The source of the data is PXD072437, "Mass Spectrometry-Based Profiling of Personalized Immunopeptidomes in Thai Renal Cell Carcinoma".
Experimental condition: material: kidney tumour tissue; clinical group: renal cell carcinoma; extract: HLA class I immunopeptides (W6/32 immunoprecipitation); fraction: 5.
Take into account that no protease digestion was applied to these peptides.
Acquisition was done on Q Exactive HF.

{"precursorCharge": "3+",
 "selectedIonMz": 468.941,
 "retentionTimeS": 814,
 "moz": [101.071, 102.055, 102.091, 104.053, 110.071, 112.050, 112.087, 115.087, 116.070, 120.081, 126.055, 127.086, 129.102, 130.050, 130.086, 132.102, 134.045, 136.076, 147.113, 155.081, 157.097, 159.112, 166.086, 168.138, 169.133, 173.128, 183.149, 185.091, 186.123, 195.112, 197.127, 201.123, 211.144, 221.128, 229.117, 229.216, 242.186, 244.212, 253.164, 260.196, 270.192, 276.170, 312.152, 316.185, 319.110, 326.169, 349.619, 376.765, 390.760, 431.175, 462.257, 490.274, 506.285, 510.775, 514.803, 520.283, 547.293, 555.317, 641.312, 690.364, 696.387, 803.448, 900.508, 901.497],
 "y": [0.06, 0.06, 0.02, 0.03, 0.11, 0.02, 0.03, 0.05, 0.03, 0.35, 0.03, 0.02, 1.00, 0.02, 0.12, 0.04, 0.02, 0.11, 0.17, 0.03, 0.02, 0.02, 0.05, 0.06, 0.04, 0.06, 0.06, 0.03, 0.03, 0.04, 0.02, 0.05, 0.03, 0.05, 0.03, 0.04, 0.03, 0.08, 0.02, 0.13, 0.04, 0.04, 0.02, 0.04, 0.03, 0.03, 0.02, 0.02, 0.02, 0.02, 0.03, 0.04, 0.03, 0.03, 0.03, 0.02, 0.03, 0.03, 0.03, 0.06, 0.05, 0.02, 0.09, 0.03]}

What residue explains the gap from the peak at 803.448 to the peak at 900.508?
Spacing 97.060 -> proline (P), residue mass 97.053.

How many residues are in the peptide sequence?
Residues: 12.

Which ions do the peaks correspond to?
147.113 y1+ +K | 260.196 y2+ +L | 462.257 y4+ +SD | 690.364 y6+ +DL | 803.448 y7+ +I | 900.508 y8+ +P | 514.803 y9++ +K | 253.164 b4++ | 129.102 y1-H2O+ | 130.086 y1-NH3+ | 242.186 y2-H2O+ | 506.285 y9-NH3++ | 326.169 internal-PID | 431.175 internal-DLSD | 641.312 internal-PIDLSD | 120.081 F immonium

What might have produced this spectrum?
- KTFKPIDLSDLK (very strong, 98%)

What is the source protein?
Mapk-regulated corepressor-interacting protein 1 (MCRIP1, C9JLW8), residues 76 to 87.

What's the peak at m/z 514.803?
For m/z 514.803, the assignment is y9++: the last 9 residues (KPIDLSDLK), charge 2+.